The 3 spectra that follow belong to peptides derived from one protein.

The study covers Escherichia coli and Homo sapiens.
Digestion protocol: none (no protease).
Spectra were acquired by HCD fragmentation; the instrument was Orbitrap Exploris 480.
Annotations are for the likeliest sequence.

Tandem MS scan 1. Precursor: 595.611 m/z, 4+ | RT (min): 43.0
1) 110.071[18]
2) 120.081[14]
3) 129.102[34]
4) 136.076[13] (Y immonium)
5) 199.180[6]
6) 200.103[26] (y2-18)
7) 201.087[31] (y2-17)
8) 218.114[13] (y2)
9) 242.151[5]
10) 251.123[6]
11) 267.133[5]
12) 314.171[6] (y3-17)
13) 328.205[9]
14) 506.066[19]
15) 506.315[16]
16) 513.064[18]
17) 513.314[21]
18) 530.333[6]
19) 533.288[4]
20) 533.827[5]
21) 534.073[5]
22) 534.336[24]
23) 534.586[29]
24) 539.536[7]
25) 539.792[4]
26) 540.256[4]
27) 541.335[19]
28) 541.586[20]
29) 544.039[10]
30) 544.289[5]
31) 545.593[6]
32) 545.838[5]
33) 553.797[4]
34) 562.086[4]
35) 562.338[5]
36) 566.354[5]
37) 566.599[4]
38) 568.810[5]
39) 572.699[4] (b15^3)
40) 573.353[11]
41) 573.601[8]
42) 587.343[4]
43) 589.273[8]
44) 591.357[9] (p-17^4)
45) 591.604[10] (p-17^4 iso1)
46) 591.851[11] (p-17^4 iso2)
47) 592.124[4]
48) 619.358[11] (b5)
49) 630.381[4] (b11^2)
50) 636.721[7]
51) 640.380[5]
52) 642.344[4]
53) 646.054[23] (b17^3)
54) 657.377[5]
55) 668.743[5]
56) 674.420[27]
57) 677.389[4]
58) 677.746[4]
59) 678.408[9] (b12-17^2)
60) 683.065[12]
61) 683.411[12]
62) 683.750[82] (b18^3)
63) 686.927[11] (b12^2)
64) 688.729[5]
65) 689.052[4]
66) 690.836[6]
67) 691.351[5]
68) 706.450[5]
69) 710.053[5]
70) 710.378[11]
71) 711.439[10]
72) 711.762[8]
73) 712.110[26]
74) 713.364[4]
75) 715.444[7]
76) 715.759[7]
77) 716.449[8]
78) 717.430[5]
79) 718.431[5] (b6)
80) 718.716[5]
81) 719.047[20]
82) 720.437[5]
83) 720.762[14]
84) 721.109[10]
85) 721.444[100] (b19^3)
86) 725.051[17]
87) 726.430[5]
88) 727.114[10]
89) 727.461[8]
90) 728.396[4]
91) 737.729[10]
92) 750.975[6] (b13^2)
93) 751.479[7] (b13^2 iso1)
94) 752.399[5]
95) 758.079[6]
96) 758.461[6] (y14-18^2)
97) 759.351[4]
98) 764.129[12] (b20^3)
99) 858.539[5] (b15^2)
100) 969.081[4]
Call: RYSVIVKSRGIIKSKGYILQA (near certain)

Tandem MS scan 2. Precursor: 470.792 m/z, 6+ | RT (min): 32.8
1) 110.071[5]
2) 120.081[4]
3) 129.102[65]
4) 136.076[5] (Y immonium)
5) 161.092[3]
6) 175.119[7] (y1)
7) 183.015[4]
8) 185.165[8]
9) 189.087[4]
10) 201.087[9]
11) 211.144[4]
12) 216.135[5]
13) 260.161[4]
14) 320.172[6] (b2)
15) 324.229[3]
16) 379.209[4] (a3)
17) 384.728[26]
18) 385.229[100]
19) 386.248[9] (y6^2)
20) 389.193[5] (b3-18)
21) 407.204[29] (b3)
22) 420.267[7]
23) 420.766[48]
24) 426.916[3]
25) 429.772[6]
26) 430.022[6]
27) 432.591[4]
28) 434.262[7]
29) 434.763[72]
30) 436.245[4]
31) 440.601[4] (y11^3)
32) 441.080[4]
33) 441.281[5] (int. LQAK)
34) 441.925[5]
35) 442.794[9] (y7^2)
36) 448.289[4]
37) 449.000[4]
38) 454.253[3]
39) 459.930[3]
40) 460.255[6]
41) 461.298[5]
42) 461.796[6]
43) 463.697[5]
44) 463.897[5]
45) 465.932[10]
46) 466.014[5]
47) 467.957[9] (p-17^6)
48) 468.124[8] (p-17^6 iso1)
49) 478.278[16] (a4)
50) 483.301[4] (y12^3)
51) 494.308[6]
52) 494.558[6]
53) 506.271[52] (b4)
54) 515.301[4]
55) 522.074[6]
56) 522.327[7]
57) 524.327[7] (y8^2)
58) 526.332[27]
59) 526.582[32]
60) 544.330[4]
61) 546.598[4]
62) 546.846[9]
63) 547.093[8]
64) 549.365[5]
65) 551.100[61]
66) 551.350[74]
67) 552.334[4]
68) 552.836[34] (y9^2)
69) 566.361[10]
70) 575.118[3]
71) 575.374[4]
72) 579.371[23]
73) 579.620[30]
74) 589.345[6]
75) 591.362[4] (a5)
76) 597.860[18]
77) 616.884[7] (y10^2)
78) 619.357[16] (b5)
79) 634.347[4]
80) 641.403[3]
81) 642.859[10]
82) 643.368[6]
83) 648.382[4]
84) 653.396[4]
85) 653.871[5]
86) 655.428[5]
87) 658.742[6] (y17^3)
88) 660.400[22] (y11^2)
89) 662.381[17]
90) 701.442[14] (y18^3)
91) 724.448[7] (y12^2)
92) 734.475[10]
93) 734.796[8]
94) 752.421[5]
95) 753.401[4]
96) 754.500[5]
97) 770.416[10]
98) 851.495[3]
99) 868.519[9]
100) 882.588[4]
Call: RYSVIVKSRGIIKSKGYILQAKRR (near certain)

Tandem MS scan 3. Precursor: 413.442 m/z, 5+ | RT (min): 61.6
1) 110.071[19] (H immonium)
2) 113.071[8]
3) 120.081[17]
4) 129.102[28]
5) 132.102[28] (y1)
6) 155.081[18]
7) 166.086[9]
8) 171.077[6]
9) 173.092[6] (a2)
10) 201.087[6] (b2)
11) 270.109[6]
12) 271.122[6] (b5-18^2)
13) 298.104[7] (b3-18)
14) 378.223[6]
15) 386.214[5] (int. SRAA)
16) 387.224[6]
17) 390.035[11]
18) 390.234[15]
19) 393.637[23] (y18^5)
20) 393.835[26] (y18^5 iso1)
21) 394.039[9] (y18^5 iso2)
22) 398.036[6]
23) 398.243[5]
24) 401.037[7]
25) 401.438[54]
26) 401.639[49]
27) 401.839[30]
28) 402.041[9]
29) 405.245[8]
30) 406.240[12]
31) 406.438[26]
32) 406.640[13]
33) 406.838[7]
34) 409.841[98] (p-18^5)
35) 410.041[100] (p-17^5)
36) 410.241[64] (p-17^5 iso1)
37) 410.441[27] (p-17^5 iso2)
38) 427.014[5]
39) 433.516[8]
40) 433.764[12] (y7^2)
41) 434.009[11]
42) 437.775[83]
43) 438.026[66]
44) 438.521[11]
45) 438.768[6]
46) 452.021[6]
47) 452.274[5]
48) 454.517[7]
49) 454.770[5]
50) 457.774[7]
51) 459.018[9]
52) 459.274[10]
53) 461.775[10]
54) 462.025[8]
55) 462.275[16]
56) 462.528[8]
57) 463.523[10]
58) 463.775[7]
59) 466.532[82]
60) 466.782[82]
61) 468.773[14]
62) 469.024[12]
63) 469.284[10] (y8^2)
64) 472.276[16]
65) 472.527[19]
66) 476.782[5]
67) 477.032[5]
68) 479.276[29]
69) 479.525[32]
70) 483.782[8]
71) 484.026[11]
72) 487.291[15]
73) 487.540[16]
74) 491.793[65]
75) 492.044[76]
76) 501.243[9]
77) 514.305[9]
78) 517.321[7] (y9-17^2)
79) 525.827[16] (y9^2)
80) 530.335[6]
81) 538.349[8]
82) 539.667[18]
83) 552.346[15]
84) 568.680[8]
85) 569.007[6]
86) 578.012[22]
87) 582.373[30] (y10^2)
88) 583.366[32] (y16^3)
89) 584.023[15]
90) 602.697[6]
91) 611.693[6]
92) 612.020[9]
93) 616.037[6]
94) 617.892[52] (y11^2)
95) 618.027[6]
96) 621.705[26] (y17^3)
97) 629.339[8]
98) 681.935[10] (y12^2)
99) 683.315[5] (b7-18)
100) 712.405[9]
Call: (+42.01)-GTDSRAAKALLARARTLHL (near certain)

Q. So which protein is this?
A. Glutamate--cysteine ligase regulatory subunit (GCLM, P48507, Homo sapiens).

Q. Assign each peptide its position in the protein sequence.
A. GTDSRAAKALLARARTLHL (2-20), RYSVIVKSRGIIKSKGYILQA (249-269), RYSVIVKSRGIIKSKGYILQAKRR (249-272).

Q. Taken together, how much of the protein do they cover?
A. Residues covered: 43; residues in the protein: 274; coverage: 16%.